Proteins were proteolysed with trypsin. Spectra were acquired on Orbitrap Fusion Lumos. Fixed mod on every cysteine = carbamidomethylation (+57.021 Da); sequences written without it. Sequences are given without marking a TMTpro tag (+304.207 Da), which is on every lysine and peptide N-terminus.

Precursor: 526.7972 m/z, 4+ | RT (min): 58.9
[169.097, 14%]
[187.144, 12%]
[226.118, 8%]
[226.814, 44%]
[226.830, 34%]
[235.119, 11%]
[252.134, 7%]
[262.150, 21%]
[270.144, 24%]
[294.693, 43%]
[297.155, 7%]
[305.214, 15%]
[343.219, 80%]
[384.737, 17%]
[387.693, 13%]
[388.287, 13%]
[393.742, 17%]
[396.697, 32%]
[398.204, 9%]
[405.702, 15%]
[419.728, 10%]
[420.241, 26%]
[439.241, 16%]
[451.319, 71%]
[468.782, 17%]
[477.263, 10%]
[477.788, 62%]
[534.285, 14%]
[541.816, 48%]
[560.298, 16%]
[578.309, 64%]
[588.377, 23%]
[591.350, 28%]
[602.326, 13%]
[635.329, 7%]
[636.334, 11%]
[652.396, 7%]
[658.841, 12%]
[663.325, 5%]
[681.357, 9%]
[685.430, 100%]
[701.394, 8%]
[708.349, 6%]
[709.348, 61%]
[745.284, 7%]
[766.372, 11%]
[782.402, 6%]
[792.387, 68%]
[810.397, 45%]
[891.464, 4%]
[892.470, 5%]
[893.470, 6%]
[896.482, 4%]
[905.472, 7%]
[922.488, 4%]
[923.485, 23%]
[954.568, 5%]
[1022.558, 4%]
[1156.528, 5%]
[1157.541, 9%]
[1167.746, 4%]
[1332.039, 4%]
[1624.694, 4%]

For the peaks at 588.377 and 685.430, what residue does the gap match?
The observed gap, 97.053, agrees with the residue mass of proline (P), 97.053.

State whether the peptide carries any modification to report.
No modification to report.

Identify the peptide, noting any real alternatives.
- DGTMTLVGAPATPHK (99%)

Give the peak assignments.
ion	m/z
y1	451.32
y2	588.38
y2^2	294.69
y3	685.43
y3^2	343.22
y4^2	393.74
y6	954.57
y6^2	477.79
y8^2	541.82
y9^2	591.35
b1	420.24
b2	477.26
b3	578.31
b4	709.35
b5	810.40
b6	923.49
b7	1022.56
y4-H2O^2	384.74
y6-H2O^2	468.78
b3-H2O	560.30
b5-H2O	792.39
b6-H2O	905.47
a4	681.36
a5	782.40
internal AP	169.10
internal GAP	226.12
internal PH	235.12
internal PAT-H2O	252.13
internal PAT	270.14
internal GAPA	297.16
cleaved tag	305.21

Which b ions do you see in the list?
b1, b2, b3, b4, b5, b6 and b7.

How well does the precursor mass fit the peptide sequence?
That is an error of -2.2 ppm, since the calculated m/z is 526.7984.

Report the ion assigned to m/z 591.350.
m/z 591.350 represents y9^2, namely the last 9 residues (VGAPATPHK), charge 2+.

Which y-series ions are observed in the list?
y1, y2, y3, y4, y6, y8 and y9.